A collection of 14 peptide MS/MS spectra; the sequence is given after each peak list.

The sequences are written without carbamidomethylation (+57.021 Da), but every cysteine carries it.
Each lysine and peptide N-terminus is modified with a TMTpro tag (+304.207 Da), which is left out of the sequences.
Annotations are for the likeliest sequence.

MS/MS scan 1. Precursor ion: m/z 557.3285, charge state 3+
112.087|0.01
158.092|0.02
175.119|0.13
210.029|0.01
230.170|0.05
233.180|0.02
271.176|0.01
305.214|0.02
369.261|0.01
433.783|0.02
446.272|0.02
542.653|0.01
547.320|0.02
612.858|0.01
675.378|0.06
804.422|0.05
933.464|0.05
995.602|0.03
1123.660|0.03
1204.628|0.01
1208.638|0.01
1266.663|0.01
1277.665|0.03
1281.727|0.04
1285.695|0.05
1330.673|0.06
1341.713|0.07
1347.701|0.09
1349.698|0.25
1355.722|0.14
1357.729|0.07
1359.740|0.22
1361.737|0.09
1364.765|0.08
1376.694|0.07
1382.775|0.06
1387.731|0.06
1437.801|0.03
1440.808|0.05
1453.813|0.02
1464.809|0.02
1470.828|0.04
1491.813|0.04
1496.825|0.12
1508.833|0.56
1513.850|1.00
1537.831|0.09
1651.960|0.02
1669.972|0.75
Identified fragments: p+ = 1669.972, y1+ = 175.119, b7-H2O+ = 1364.765, b7+ = 1382.775, y6+ = 675.378, y7+ = 804.422, y8+ = 933.464, b6+ = 1281.727, b3+ = 995.602, b4+ = 1123.660, y1-NH3+ = 158.092, y4+ = 446.272, b2++ = 433.783, y5+ = 547.320, whole tag = 305.214, b5++ = 612.858, b1++ = 369.261, y2-NH3+ = 271.176, imm R-NH3 = 112.087
Candidates:
1. KEEQTGTLR | probable
Calculated monoisotopic mass: 1668.9656 Da
Intensity explained: 30%
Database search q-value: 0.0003
Taxon: Python bivittatus
Observed mass: 1668.964 Da

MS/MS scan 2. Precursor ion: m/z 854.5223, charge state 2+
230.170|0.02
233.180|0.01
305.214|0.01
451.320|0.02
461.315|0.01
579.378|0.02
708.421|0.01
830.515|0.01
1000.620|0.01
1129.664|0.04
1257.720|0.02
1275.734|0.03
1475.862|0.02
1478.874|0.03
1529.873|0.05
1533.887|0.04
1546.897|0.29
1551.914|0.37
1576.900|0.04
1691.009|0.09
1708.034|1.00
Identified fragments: p+ = 1708.034, b7+ = 1129.664, y1+ = 451.320, b8+ = 1257.720, y2+ = 579.378, y3+ = 708.421, whole tag = 305.214, b1+ = 461.315, b6+ = 1000.620, b4+ = 830.515
Candidates:
1. RIQQAVEQK | probable
Calculated monoisotopic mass: 1707.0288 Da
Intensity explained: 54%
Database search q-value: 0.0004
Taxon: Python bivittatus
Observed mass: 1707.030 Da

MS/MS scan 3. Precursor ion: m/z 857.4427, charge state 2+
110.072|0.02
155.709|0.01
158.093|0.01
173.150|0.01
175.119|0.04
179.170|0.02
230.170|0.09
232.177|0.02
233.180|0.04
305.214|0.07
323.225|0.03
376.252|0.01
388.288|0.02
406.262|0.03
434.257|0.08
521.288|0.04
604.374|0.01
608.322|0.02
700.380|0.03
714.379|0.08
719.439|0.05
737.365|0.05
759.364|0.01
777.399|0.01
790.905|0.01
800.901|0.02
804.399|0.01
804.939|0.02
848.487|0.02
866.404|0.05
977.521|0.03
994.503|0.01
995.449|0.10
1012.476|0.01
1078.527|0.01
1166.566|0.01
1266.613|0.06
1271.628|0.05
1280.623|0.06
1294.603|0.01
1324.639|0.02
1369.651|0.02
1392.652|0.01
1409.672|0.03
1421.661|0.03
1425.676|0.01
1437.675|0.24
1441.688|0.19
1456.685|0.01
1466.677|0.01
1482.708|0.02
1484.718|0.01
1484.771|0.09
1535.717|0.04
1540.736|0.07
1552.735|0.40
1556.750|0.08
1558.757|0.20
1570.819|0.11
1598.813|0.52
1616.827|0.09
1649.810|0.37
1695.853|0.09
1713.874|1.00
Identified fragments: p+ = 1713.874, b9+ = 1598.813, a9+ = 1570.819, b6+ = 995.449, b8+ = 1484.771, b7++ = 714.379, b1+ = 434.257, whole tag = 305.214, y9+ = 1280.623, b5+ = 866.404, b4+ = 737.365, y4+ = 719.439, b2+ = 521.288, y6+ = 977.521, a1+ = 406.262, b3+ = 608.322, y5+ = 848.487, b9-H2O++ = 790.905, internal KGN = 604.374
Candidates:
1. ESSEEEKGNP | secure
Calculated monoisotopic mass: 1712.8714 Da
Intensity explained: 49%
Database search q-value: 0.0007
Taxon: Python bivittatus
Observed mass: 1712.871 Da

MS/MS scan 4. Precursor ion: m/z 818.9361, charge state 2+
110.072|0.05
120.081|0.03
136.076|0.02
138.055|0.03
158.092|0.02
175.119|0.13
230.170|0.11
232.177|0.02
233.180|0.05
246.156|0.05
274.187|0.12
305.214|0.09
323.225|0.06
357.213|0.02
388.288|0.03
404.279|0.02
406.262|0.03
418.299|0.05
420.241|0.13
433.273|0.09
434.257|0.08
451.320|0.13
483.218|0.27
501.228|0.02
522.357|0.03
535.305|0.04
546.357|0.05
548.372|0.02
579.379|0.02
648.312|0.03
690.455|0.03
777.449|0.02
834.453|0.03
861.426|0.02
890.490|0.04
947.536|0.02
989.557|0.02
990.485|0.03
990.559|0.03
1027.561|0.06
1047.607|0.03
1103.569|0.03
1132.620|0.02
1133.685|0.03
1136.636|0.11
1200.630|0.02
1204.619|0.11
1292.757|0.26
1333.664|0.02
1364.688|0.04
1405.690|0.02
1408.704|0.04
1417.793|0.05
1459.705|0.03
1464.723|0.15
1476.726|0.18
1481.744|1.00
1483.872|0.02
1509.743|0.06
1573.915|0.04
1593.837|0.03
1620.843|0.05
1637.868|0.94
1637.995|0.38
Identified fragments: y1+ = 175.119, y2+ = 274.187, whole tag = 305.214, b1+ = 434.257, b5+ = 890.490, b2+ = 535.305, b7-NH3+ = 1103.569, a1+ = 406.262, y5+ = 648.312, y7+ = 861.426, b6+ = 989.557, y1-NH3+ = 158.092
Candidates:
1. ETLQNVMNEVR | probable
Calculated monoisotopic mass: 1635.8575 Da
Intensity explained: 11%
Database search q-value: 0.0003
Taxon: Python bivittatus
Observed mass: 1635.858 Da

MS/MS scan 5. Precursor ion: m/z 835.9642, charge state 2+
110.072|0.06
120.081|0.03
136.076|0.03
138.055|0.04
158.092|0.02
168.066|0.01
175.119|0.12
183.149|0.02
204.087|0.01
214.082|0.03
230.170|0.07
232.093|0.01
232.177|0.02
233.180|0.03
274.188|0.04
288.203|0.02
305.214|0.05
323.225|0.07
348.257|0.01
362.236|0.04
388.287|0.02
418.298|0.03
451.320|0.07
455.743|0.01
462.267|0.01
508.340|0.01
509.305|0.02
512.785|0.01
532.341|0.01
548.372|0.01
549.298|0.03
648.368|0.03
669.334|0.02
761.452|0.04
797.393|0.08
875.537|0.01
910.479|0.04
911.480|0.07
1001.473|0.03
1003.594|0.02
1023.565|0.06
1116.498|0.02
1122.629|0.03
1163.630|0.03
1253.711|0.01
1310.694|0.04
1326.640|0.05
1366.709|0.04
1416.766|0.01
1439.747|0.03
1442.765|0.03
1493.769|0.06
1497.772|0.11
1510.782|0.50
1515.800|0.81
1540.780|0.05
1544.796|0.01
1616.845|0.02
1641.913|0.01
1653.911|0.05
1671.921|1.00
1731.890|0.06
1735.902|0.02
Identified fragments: y1+ = 175.119, b4+ = 797.393, b6+ = 1023.565, whole tag = 305.214, b1+ = 362.236, b10-NH3+ = 1366.709, b5+ = 910.479, y7+ = 761.452, imm F = 120.081, b7+ = 1122.629, y6+ = 648.368, y5+ = 549.298, b2+ = 509.305, y1-NH3+ = 158.092, y2+ = 288.203, b3+ = 669.334, y4+ = 462.267
Candidates:
1. GFCQIIVSSSIR | probable
Calculated monoisotopic mass: 1669.9146 Da
Intensity explained: 15%
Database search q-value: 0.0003
Taxon: Python bivittatus
Observed mass: 1669.914 Da

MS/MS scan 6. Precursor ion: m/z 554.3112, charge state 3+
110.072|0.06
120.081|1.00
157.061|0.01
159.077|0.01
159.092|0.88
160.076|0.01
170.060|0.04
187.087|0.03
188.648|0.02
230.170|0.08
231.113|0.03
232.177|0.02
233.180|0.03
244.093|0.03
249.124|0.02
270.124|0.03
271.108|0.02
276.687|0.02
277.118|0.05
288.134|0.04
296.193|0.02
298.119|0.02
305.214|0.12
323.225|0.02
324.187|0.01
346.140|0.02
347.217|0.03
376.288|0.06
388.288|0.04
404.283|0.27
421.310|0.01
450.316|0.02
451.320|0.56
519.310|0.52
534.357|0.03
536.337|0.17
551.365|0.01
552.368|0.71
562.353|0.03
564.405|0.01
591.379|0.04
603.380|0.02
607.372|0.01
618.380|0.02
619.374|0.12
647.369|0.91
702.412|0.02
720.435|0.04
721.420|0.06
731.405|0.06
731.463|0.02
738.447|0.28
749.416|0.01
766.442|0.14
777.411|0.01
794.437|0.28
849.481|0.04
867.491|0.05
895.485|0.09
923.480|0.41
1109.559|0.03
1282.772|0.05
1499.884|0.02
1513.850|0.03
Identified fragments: imm F = 120.081, b3+ = 647.369, imm W = 159.092, y2+ = 552.368, y1+ = 451.320, b2+ = 519.310, b5+ = 923.480, b4+ = 794.437, y3+ = 738.447, b1+ = 404.283, a4+ = 766.442, whole tag = 305.214, a3+ = 619.374, a5+ = 895.485, y3-NH3+ = 721.420, a1+ = 376.288, internal FE = 277.118, y4+ = 867.491, y3-H2O+ = 720.435, y4-H2O+ = 849.481, internal WT = 288.134, y2-H2O+ = 534.357, internal WT-H2O = 270.124, b6+ = 1109.559, internal DQ = 244.093, internal FE-CO = 249.124, y2++ = 276.687, b4-NH3+ = 777.411
Candidates:
1. VDQFEWTK | secure
Calculated monoisotopic mass: 1659.9118 Da
Intensity explained: 86%
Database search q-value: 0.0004
Taxon: Python bivittatus
Observed mass: 1659.912 Da

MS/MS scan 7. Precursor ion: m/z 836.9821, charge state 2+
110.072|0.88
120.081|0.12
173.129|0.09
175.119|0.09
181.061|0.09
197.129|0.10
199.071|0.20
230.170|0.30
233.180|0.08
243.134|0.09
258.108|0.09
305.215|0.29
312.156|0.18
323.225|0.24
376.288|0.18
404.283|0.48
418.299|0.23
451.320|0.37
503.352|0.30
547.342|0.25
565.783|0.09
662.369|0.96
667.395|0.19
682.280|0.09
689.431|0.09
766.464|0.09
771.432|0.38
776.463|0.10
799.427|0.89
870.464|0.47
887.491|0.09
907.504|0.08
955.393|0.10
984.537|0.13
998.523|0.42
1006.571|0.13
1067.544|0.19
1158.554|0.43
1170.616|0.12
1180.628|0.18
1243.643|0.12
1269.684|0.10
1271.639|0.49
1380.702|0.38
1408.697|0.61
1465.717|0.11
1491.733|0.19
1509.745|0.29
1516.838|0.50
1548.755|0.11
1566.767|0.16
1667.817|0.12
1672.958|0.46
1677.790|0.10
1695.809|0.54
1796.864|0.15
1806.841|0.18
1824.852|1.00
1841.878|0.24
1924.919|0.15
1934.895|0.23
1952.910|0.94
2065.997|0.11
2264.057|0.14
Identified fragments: b1+ = 404.283, p+ = 1672.958, y1+ = 451.320, b2+ = 503.352, whole tag = 305.215, y3+ = 667.395, a1+ = 376.288, y6+ = 984.537, b6+ = 1006.571, y7+ = 1170.616, b4+ = 776.463, y8+ = 1269.684, y4+ = 766.464, b3+ = 689.431, b5+ = 907.504
Candidates:
1. VVWSMVSEK | probable
Calculated monoisotopic mass: 1671.9515 Da
Intensity explained: 18%
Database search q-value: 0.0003
Taxon: Python bivittatus
Observed mass: 1671.950 Da

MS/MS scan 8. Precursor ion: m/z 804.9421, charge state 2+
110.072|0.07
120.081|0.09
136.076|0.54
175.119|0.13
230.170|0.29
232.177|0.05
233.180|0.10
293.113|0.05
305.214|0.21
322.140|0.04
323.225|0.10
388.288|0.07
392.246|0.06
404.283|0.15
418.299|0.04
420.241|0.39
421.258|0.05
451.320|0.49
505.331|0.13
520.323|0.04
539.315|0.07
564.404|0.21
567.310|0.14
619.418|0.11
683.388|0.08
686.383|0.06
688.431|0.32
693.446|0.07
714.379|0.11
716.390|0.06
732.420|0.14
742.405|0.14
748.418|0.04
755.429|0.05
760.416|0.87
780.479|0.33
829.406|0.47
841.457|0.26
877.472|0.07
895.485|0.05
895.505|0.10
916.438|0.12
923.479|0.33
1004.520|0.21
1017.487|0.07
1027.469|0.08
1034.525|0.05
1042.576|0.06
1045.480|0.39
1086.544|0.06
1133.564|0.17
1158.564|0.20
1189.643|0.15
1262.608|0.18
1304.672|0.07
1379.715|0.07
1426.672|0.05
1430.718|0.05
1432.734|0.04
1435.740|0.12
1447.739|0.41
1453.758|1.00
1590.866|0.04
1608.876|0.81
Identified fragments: p+ = 1608.876, y1+ = 451.320, b4+ = 829.406, b6+ = 1045.480, b1+ = 420.241, y4+ = 780.479, y2+ = 564.404, whole tag = 305.214, b7+ = 1158.564, y7+ = 1189.643, b2+ = 567.310, b5+ = 916.438, b3+ = 714.379, y5+ = 895.505, imm F = 120.081, b6-H2O+ = 1027.469, a6+ = 1017.487, y3+ = 693.446, a2+ = 539.315, y6+ = 1042.576, a3+ = 686.383, a1+ = 392.246
Candidates:
1. DFFDSEIK | secure
Calculated monoisotopic mass: 1607.8692 Da
Intensity explained: 40%
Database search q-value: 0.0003
Taxon: Python bivittatus
Observed mass: 1607.870 Da

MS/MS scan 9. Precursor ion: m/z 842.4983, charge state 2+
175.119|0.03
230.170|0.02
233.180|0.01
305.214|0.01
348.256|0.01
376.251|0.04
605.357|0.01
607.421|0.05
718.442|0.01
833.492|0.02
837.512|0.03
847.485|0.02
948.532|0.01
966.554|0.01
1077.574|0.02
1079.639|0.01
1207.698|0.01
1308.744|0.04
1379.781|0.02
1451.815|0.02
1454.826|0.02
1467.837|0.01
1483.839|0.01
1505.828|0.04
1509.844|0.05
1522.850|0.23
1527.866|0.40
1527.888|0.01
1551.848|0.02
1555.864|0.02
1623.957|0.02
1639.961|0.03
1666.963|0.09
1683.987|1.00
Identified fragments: p+ = 1683.987, y2+ = 607.421, y8+ = 1308.744, b1+ = 376.251, y4+ = 837.512, y1+ = 175.119, p-H2O++ = 833.492, b5+ = 847.485, b7+ = 1077.574, y6+ = 1079.639, whole tag = 305.214, b3+ = 605.357, y5+ = 966.554, b4+ = 718.442, y7+ = 1207.698, a1+ = 348.256, b6+ = 948.532
Candidates:
1. ATQLETEKR | probable
Calculated monoisotopic mass: 1682.9812 Da
Intensity explained: 56%
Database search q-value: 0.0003
Taxon: Python bivittatus
Observed mass: 1682.982 Da

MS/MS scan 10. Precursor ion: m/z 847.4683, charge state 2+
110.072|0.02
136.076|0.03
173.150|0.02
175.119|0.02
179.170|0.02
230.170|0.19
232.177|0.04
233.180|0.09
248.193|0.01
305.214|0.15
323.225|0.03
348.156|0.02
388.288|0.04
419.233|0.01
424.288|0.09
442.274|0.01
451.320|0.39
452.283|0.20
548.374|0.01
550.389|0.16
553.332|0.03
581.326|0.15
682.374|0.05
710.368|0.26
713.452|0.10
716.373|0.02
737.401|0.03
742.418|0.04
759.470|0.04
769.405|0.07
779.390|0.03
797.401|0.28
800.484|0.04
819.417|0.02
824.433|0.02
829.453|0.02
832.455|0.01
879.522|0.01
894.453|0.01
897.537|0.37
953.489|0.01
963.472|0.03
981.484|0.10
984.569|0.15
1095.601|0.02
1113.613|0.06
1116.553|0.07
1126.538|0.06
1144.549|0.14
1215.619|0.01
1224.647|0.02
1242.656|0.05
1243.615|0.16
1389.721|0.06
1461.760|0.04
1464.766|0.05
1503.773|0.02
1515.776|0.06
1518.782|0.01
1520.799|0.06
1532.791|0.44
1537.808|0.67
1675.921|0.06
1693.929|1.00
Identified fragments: p+ = 1693.929, y1+ = 451.320, y5+ = 897.537, b4+ = 797.401, b3+ = 710.368, b1+ = 452.283, y2+ = 550.389, b8+ = 1243.615, y6+ = 984.569, b2+ = 581.326, whole tag = 305.214, b7+ = 1144.549, b6+ = 981.484, y3+ = 713.452, a1+ = 424.288, a4+ = 769.405, a7+ = 1116.553, b7-H2O+ = 1126.538, y7+ = 1113.613, a3+ = 682.374, y8+ = 1242.656, y4+ = 800.484, a2+ = 553.332, b4-H2O+ = 779.390, imm Y = 136.076, b6-H2O+ = 963.472, y7-H2O+ = 1095.601, y8-H2O+ = 1224.647, internal PSY = 348.156, a6+ = 953.489, y5-H2O+ = 879.522, b5+ = 894.453, a8+ = 1215.619
Candidates:
1. FEESPSYVK | secure
Calculated monoisotopic mass: 1692.9220 Da
Intensity explained: 66%
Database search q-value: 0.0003
Observed mass: 1692.922 Da

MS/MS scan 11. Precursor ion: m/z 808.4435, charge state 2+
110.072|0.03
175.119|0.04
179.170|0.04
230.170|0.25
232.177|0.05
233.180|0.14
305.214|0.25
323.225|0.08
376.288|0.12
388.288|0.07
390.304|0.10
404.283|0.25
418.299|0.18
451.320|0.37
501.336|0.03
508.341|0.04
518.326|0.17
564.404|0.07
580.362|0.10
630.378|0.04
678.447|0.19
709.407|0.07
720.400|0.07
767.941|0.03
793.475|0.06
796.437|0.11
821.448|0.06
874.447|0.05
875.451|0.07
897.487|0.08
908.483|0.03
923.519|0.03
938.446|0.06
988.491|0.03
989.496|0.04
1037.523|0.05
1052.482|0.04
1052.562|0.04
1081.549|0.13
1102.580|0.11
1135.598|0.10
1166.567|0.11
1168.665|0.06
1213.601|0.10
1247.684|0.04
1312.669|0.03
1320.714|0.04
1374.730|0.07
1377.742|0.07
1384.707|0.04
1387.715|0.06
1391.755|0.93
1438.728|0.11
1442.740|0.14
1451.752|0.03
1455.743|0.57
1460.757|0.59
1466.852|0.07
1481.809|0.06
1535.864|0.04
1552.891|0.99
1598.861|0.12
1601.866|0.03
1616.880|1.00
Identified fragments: y1+ = 451.320, whole tag = 305.214, y3+ = 678.447, b1+ = 418.299, a1+ = 390.304, y2+ = 564.404, b5+ = 938.446, y4+ = 793.475, b5-CH4SO+ = 874.447, b6+ = 1052.482, b6-CH4SO+ 13C = 989.496, b3-CH4SO+ = 630.378, b6-CH4SO+ = 988.491, b2-CH4SO+ = 501.336
Candidates:
1. LM(+15.99)EEDNLK | probable
Calculated monoisotopic mass: 1614.8784 Da
Intensity explained: 17%
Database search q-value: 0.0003
Taxon: Python bivittatus
Observed mass: 1614.872 Da

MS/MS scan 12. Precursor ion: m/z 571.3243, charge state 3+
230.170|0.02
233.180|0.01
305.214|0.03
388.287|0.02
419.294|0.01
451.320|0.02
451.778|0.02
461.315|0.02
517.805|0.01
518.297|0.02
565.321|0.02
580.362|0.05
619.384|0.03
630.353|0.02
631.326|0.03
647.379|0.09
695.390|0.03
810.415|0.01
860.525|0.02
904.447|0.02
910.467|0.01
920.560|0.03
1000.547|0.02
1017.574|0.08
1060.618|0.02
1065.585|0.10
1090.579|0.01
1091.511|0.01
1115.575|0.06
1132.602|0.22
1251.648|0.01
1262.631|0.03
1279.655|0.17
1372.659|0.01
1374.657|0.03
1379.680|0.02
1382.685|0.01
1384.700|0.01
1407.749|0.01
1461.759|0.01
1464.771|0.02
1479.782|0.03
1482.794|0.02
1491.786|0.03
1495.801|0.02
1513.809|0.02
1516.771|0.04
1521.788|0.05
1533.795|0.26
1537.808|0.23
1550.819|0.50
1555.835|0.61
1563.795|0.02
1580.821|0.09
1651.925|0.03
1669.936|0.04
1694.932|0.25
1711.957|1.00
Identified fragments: p+ = 1711.957, b7+ = 1132.602, y6+ = 1065.585, b3+ = 647.379, b6+ = 1017.574, b7-NH3+ = 1115.575, y2+ = 580.362, b8++ = 631.326, whole tag = 305.214, y3+ = 695.390, a3+ = 619.384, b5++ = 451.778, b6-NH3+ = 1000.547, p-H2O+++ = 565.321, y1+ = 451.320, b1+ = 461.315, b3-NH3+ = 630.353, y8+ = 1251.648, y4+ = 810.415
Candidates:
1. RGEVRDDEK | secure
Calculated monoisotopic mass: 1710.9510 Da
Intensity explained: 40%
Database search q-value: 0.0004
Taxon: Python bivittatus
Observed mass: 1710.951 Da

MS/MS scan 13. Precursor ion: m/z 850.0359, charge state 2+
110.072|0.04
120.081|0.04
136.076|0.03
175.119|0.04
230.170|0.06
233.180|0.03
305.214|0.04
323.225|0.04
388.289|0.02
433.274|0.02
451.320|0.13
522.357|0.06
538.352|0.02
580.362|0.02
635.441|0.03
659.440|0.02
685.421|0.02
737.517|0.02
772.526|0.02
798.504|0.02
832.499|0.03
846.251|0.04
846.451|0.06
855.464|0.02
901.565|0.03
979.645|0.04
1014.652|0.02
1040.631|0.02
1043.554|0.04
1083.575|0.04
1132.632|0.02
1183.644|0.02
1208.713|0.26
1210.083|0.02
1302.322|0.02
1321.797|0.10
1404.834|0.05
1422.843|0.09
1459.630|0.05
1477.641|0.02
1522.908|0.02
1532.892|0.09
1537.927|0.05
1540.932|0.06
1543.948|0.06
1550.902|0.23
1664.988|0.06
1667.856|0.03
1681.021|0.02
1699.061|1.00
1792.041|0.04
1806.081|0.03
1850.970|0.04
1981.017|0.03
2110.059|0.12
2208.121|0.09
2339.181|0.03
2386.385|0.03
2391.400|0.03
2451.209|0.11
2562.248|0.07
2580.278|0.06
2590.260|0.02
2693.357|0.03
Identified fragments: p+ = 1699.061, y1+ = 451.320, whole tag = 305.214, imm F = 120.081, b5+ = 901.565, b1+ = 433.274, b3+ = 659.440, y3+ = 685.421, b6+ = 1014.652, b4+ = 772.526, y2+ = 538.352, y6+ = 1040.631, y4+ = 798.504
Candidates:
1. QILLEIFSK | probable
Calculated monoisotopic mass: 1698.0577 Da
Intensity explained: 34%
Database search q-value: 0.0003
Taxon: Python bivittatus
Observed mass: 1698.057 Da

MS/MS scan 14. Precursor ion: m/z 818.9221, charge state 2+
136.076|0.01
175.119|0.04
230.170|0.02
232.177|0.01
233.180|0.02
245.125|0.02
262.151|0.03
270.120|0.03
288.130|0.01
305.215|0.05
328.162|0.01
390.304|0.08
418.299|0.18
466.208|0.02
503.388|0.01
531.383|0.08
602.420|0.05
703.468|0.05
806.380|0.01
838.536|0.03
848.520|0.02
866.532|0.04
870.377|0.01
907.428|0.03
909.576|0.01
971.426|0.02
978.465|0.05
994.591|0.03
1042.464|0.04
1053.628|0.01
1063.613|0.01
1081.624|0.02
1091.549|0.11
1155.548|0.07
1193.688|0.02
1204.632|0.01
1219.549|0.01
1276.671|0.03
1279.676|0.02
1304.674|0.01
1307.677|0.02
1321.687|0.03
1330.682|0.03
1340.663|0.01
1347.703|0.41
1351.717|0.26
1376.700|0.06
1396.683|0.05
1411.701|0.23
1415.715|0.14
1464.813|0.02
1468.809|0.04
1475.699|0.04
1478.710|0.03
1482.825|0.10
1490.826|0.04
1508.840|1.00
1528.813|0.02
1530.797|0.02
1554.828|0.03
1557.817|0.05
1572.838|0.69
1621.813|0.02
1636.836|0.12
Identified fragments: b1+ = 418.299, p+ = 1636.836, a1+ = 390.304, b2+ = 531.383, y10-CH4SO+ = 1155.548, b3+ = 602.420, b4+ = 703.468, whole tag = 305.215, y9-CH4SO+ = 1042.464, b5+ = 866.532, y1+ = 175.119, b6+ = 994.591, a5+ = 838.536, y2+ = 262.151, b5-H2O+ = 848.520, y2-NH3+ = 245.125, y8-CH4SO+ = 971.426, b7+ = 1081.624, y10+ = 1219.549, a7+ = 1053.628, b7-H2O+ = 1063.613, a2+ = 503.388, y7-CH4SO+ = 870.377, imm Y = 136.076
Candidates:
1. ILATYQSM(+15.99)M(+15.99)SR | probable
Calculated monoisotopic mass: 1635.8285 Da
Intensity explained: 22%
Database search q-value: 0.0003
Taxon: Python bivittatus
Observed mass: 1635.830 Da

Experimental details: Species of origin: Python bivittatus. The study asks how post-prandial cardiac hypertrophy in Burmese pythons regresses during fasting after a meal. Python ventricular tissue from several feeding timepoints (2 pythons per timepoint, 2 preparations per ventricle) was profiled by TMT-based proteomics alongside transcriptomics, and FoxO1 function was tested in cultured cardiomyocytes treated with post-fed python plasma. Proteins were digested with trypsin. Analysis was carried out on Q Exactive HF-X. The peak lists were processed by MaxQuant, which moves fragments of known charge to their 1+ m/z.